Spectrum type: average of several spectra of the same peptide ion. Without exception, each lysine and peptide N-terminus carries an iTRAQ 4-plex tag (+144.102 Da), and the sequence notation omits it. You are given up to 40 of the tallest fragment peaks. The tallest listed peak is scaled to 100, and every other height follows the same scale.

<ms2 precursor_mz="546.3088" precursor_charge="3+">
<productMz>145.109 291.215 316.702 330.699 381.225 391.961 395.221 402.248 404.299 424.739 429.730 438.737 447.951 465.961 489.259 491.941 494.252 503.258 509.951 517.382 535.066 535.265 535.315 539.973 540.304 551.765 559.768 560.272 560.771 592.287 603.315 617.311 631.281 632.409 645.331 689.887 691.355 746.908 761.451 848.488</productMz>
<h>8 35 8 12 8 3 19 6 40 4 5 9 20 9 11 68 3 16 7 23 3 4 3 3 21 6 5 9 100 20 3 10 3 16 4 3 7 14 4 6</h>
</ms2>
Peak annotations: 291.215 [y1 +K]; 404.299 [y2 +I]; 517.382 [y3 +I]; 632.409 [y4 +D]; 761.451 [y5 +E]; 848.488 [y6 +S]; 689.887 [y9^2 +KEE]; 330.699 [b3^2 +NKE]; 395.221 [b4^2 +E]; 438.737 [b5^2 +S]; 503.258 [b6^2 +E]; 560.771 [b7^2 +D]; 617.311 [b8^2 +I]; 429.730 [b5-H2O^2]; 494.252 [b6-H2O^2]; 551.765 [b7-H2O^2]; 540.304 [p-H2O^3]; 402.248 [internal-KE]; 145.109 [whole tag]
Leading candidate: NKEESEDIIK
Certainty: 99%
Theoretical neutral mass: 1635.9045 Da; Bonds covered: 8 of 9; Order not shown by the fragments: K2-E3

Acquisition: Sample source (organism): Plasmodium falciparum. Fragmentation mode: HCD.